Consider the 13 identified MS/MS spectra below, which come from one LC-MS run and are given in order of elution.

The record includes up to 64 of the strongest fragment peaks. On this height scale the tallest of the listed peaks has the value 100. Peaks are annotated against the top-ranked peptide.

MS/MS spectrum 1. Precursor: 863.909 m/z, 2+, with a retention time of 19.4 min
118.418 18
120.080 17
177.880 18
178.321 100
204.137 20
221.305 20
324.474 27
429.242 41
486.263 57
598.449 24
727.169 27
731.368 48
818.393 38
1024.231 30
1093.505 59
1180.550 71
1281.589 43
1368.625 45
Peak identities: y2+ +GK (204.137); y5+ +PGA (429.242); y6+ +G (486.263); y9+ +SSA (731.368); y10+ +S (818.393); y13+ +SST (1093.505); y14+ +S (1180.550); y15+ +T (1281.589); y16+ +S (1368.625)
Putative peptide: GTLSSTSSSTSSSAGPGAGK
How sure: fairly confident

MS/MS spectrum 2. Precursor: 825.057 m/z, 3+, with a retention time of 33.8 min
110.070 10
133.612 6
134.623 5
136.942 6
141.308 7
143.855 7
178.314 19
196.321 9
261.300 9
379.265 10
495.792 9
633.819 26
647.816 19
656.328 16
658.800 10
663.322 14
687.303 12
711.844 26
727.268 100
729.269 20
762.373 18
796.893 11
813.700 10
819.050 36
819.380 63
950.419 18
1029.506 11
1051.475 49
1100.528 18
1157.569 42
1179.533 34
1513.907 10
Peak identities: y6+ (663.322); y9+ +SAE (950.419); y10+ +T (1051.475); y11+ +Q (1179.533); y12++ +H (658.800); y13++ +G (687.303); b9+ (1029.506); b10+ +A (1100.528); b11+ +G (1157.569); b12++ +H (647.816); b13++ +Q (711.844); b14++ +T (762.373); b15-H2O++ (796.893); parent-H2O+++ (819.050); parent-NH3+++ (819.380); immonium H (110.070)
Putative peptide: RQPYAVAENAGHQTSAESWGTGR
How sure: fairly confident

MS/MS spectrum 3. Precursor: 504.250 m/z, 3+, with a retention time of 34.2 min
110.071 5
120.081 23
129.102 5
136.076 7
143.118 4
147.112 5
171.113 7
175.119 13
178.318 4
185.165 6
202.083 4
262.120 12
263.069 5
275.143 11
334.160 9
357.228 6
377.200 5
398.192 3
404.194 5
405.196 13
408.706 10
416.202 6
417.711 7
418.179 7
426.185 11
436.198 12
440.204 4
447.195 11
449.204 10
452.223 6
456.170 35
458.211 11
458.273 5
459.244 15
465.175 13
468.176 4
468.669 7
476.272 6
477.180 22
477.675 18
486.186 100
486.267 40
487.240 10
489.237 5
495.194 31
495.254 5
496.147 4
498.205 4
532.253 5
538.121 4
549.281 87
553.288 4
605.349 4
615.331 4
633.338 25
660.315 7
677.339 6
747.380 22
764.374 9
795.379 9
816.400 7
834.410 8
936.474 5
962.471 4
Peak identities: y1+ +R (175.119); y3+ +NY (452.223); y4+ +P (549.281); y4++ (275.143); y5+ +Q (677.339); y6+ +S (764.374); b3+ +RSL (357.228); b4+ +E (486.267); b5+ +F (633.338); b6+ +N (747.380); b7+ +S (834.410); b7++ (417.711); b8+ +Q (962.471); y4-NH3+ (532.253); y5-NH3+ (660.315); b5-H2O+ (615.331); b7-H2O+ (816.400); b7-H2O++ (408.706); a4+ (458.273); immonium F (120.081); immonium Y (136.076)
Putative peptide: RSLEFNSQPNYR
How sure: confident

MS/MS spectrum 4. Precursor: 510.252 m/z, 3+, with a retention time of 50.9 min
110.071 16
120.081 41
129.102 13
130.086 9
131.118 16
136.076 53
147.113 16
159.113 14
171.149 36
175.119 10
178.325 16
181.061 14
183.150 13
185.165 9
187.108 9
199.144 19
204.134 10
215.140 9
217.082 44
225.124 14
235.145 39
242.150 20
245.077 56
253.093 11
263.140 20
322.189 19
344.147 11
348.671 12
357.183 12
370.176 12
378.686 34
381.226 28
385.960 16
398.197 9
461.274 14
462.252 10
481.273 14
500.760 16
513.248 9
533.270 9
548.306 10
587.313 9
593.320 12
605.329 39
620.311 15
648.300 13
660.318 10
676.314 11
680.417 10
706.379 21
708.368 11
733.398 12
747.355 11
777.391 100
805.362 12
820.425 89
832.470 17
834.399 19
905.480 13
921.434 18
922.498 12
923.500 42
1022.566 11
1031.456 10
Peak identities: y1+ +K (147.113); y2+ +G (204.134); y5+ +GTV (461.274); y6+ +S (548.306); y7+ +G (605.329); y8+ +T (706.379); b4+ (513.248); b5+ +F (660.318); y1-H2O+ (129.102); y1-NH3+ (130.086); y2-NH3+ (187.108); y7-H2O+ (587.313); b6-H2O+ (805.362); immonium H (110.071); immonium F (120.081); immonium Y (136.076)
Putative peptide: FDHIFYTGSGTVGK
How sure: confident

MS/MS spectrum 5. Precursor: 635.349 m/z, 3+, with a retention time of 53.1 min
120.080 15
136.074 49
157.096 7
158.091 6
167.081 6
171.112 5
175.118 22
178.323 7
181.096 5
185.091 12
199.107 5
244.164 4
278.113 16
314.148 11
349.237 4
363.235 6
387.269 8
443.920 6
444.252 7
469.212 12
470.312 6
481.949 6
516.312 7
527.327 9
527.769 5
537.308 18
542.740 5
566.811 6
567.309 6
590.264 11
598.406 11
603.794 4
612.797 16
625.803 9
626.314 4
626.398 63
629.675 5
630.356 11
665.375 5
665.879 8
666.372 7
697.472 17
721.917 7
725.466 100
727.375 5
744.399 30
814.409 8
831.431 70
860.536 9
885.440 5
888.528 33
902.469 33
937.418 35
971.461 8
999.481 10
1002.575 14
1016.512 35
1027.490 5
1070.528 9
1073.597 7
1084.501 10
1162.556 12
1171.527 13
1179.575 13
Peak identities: y1+ +R (175.118); y3+ +LV (387.269); y4+ +E (516.312); y5+ +N (630.356); y6+ +N (744.399); y7+ +S (831.431); y8+ +A (902.469); y9+ +N (1016.512); y10+ +Y (1179.575); b4+ (470.312); b5+ +G (527.327); b6+ +V (626.398); b7+ +V (725.466); b7++ (363.235); b8+ +Y (888.528); b9+ +N (1002.575); b10++ +A (537.308); y1-NH3+ (158.091); y6-NH3+ (727.375); y7-NH3+ (814.409); y8-NH3+ (885.440); y9-NH3+ (999.481); y10-NH3+ (1162.556); a6+ (598.406); a7+ (697.472); a8+ (860.536); parent-NH3+++ (629.675); VG internal (157.096); YN internal (278.113); immonium Y (136.074)
Putative peptide: TRIVGVVYNASNNELVR
How sure: confident

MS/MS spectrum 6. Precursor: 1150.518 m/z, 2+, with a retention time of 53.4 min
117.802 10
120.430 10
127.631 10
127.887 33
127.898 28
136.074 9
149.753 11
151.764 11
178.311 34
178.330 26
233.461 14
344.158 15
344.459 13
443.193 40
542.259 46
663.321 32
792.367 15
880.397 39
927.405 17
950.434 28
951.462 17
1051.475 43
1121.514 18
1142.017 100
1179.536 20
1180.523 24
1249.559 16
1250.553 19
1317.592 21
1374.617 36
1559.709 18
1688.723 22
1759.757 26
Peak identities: y6+ (663.321); y7+ +E (792.367); y9+ +SA (950.434); y10+ +T (1051.475); y11+ +Q (1179.536); b4+ (443.193); b5+ +V (542.259); b9+ (927.405); b11+ +GH (1121.514); b12+ +Q (1249.559); a3+ (344.158); parent-NH3++ (1142.017); immonium Y (136.074); b12+ M+1 (1250.553)
Putative peptide: [-17.0265]-QPYAVAENAGHQTSAESWGTGR
How sure: fairly confident

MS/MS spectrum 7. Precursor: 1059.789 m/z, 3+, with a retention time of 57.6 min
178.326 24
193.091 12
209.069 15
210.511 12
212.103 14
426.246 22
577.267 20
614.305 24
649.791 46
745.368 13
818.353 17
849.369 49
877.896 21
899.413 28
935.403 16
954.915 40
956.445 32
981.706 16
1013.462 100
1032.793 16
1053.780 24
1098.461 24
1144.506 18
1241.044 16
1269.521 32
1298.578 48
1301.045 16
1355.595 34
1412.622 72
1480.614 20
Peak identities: y4+ (426.246); y6+ +GM (614.305); y9+ +PGM (899.413); y10+ +G (956.445); y11+ +G (1013.462); y12+ +M (1144.506); y14+ +PG (1298.578); y14++ (649.791); y15+ +G (1355.595); y16+ +G (1412.622); y19++ +PGM (849.369); y22++ +PGG (954.915); y30++ (1301.045); b5+ (577.267); b9+ (935.403); b10+ +Y (1098.461); b13+ +GGG (1269.521); b16+ +PGG (1480.614); parent-H2O+++ (1053.780); GPG internal (212.103)
Putative peptide: RSFGEGPGM[+15.9949]YGGGPGGPGMGGPGMGGPGMGMGPPR
How sure: fairly confident

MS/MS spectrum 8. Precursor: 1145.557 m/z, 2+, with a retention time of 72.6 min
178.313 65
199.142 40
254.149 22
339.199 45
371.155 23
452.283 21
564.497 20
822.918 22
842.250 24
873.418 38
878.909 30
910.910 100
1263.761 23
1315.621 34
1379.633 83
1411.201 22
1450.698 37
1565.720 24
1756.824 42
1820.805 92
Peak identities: y7+ (873.418); y11+ (1379.633); y12+ +A (1450.698); y13+ +D (1565.720); y16+ +PSA (1820.805); y16++ (910.910); b2+ +VV (199.142); y16-CH4SO+ (1756.824); y16-CH4SO++ (878.909); b5-H2O+ (452.283); PSAD internal (371.155)
Putative peptide: VVISAPSADAPM[+15.9949]YVC[+125.0477]GVNLDK
How sure: fairly confident

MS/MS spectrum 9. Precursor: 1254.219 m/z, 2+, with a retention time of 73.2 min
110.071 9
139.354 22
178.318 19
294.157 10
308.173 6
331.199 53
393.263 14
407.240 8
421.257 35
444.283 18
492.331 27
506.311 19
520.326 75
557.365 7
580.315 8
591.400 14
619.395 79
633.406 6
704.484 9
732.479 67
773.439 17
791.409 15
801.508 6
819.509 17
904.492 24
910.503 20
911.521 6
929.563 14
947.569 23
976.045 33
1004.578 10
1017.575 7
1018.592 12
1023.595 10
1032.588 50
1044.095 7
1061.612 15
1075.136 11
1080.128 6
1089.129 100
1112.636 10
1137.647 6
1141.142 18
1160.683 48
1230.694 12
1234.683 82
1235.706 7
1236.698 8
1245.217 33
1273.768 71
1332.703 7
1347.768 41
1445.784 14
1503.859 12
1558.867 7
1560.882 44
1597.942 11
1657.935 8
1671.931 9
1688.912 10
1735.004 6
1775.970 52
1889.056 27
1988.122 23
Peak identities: y3+ +PSK (331.199); y4+ +L (444.283); y5+ +L (557.365); y7+ +SE (773.439); y8+ +H (910.503); y9+ +I (1023.595); y11+ +PN (1234.683); y12+ +L (1347.768); y14+ +GV (1503.859); y15+ +G (1560.882); y17+ +SQ (1775.970); y18+ +I (1889.056); y19+ +V (1988.122); y20++ +V (1044.095); y21++ +H (1112.636); y22++ +G (1141.142); b4+ (421.257); b5+ +V (520.326); b6+ +V (619.395); b7+ +I (732.479); b8+ +S (819.509); b9+ +Q (947.569); b11+ +GG (1061.612); b12+ +V (1160.683); b13+ +L (1273.768); b16+ +PNI (1597.942); b17+ +H (1735.004); b18++ +S (911.521); b19++ +E (976.045); b20++ +L (1032.588); b21++ +L (1089.129); b8-H2O+ (801.508); b9-H2O+ (929.563); b21-H2O++ (1080.128); a4+ (393.263); a5+ (492.331); a6+ (591.400); a7+ (704.484); parent-H2O++ (1245.217); GHV internal (294.157); LGH internal (308.173); LGHV internal (407.240); immonium H (110.071)
Putative peptide: LLGHVVISQGGVLPNIHSELLPSK
How sure: confident

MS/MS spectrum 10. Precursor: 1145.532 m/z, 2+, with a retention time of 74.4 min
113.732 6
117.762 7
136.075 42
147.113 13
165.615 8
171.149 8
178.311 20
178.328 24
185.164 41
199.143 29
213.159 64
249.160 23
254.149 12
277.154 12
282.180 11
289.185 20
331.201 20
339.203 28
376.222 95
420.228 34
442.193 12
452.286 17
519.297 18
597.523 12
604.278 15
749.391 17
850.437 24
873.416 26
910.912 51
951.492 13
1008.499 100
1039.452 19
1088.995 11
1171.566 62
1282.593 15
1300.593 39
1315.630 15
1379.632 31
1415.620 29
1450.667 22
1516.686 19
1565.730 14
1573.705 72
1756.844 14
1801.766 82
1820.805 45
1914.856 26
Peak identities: y1+ +K (147.113); y3+ +AA (289.185); y4+ +M (420.228); y5+ +V (519.297); y7+ +TE (749.391); y8+ +T (850.437); y9+ +T (951.492); y10+ +G (1008.499); y11+ +Y (1171.566); y12+ +E (1300.593); y13+ +D (1415.620); y14+ +T (1516.686); y15+ +G (1573.705); y16+ +C[+125.0477] (1801.766); y17+ +I (1914.856); y18++ +Y (1039.452); b2+ +VL (213.159); b3+ +Y (376.222); y12-H2O+ (1282.593); a2+ (185.164); LY-CO internal (249.160); LY internal (277.154); immonium Y (136.075)
Putative peptide: VLYIC[+125.0477]GTDEYGTTTEVMAAK
How sure: confident

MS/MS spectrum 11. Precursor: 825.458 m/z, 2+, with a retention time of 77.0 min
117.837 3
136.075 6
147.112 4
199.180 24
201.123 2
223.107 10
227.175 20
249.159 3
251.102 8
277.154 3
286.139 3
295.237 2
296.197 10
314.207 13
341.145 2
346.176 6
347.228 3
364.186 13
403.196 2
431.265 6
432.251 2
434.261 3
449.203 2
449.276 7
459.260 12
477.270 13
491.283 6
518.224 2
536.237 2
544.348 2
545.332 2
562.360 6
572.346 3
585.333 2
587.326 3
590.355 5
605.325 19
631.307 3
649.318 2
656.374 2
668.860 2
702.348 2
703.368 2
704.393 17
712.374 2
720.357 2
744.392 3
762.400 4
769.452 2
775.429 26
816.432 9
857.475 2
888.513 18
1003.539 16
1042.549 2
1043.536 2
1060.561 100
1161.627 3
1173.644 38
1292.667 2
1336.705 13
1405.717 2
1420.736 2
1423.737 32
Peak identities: y1+ +K (147.112); y3+ +SI (347.228); y4+ +S (434.261); y5+ +G (491.283); y6+ +N (605.325); y7+ +V (704.393); y8+ +A (775.429); y9+ +L (888.513); y10+ +D (1003.539); y11+ +G (1060.561); y12+ +L (1173.644); y12++ (587.326); y13+ +Y (1336.705); y13++ (668.860); y14+ +S (1423.737); y14++ (712.374); b2+ +LL (227.175); b3+ +S (314.207); b4+ +Y (477.270); b5+ +L (590.355); b7+ +GD (762.400); y11-H2O+ (1042.549); y11-NH3+ (1043.536); y14-H2O++ (703.368); b3-H2O+ (296.197); b4-H2O+ (459.260); b5-H2O+ (572.346); b7-H2O+ (744.392); b8-H2O+ (857.475); a2+ (199.180); a4+ (449.276); a5+ (562.360); LS internal (201.123); SY-CO internal (223.107); YL-CO internal (249.159); SY internal (251.102); YL internal (277.154); LGD internal (286.139); LSY-H2O internal (346.176); LSY internal (364.186); YLGD internal (449.203); immonium Y (136.075)
Putative peptide: LLSYLGDLAVNGSSIK
How sure: confident

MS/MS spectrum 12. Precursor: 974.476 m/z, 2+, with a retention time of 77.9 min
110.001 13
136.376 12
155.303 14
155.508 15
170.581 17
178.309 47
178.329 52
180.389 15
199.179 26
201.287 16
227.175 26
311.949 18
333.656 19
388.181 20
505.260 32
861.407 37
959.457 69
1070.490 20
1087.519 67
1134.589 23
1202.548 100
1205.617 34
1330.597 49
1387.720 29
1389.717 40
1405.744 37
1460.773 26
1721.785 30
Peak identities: y8+ (959.457); y9+ +Q (1087.519); y10+ +D (1202.548); y11+ +Q (1330.597); y14+ +YDL (1721.785); y14++ (861.407); b2+ +LI (227.175); b4+ +YD (505.260); y9-NH3+ (1070.490); a2+ (199.179)
Putative peptide: LIYDLQDQGGELC[+125.0477]SLR
How sure: fairly confident

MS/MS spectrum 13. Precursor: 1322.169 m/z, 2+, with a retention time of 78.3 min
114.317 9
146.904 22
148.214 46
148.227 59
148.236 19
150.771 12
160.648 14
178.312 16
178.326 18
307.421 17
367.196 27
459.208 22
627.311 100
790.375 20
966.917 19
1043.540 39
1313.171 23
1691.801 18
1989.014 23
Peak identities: y3+ +YGK (367.196); y5+ +PY (627.311); y6+ +Y (790.375); y14+ (1691.801); y17+ +IAI (1989.014); y18++ +P (1043.540); b4+ (459.208); parent-H2O++ (1313.171)
Putative peptide: SELEVPIAIRPTSETVMYPYYGK
How sure: fairly confident

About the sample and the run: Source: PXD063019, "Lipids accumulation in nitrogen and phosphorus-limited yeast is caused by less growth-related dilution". The study's record names Yarrowia lipolytica and Rhodotorula toruloides. Sample details: strain: IFO0880; material: cells; method: label-free data-dependent acquisition, Orbitrap Fusion Lumos. Digestion of the proteins employed trypsin. Fragmentation = HCD.